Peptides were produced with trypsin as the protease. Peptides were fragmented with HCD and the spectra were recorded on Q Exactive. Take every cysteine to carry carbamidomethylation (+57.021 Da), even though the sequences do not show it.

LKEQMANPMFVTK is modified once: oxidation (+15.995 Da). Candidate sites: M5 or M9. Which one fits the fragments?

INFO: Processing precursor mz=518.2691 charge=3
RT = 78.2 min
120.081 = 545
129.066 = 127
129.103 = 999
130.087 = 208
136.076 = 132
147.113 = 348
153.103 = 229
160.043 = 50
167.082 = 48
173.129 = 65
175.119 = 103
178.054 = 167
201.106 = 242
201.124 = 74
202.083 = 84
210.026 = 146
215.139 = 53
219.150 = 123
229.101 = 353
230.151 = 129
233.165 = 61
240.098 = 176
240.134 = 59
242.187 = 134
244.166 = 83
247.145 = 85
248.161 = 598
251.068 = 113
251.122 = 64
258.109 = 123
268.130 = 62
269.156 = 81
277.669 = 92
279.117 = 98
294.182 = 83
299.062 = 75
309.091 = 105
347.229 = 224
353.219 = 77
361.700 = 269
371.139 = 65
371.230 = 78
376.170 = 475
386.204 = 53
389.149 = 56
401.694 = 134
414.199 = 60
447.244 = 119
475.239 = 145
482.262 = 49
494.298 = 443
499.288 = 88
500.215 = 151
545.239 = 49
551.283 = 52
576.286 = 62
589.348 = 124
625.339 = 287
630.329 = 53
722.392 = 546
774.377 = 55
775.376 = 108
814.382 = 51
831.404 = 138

M5 bears the modification, and the peptide is LKEQM[Oxidation]ANPMFVTK. A modification at M5 accounts for y6++ at 361.700, y5 at 625.339 and y6 at 722.392, whereas one at M9 does not.

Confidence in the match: almost certain, 99%
Assignments: y1-H2O = 129.103, y2 = 248.161, y6 = 722.392, imm(F) = 120.081, internal PMF = 376.170, y4 = 494.298, internal PM = 229.101, y1 = 147.113, y5 = 625.339, y6++ = 361.700, internal PM-CO = 201.106, y3 = 347.229, y1-NH3 = 130.087, internal EQ-H2O = 240.098, internal PMFV = 475.239, b7 = 831.404, b2 = 242.187, y2-H2O = 230.151, internal FV-CO = 219.150, internal EQ = 258.109, internal MF = 279.117, b4 = 499.288, internal FV = 247.145, b3 = 371.230, b3-H2O = 353.219, internal VT = 201.124, internal VT-CO = 173.129, internal MF-CO = 251.122, internal PMFVT = 576.286, internal KEQ = 386.204, b7-NH3 = 814.382, b4-NH3 = 482.262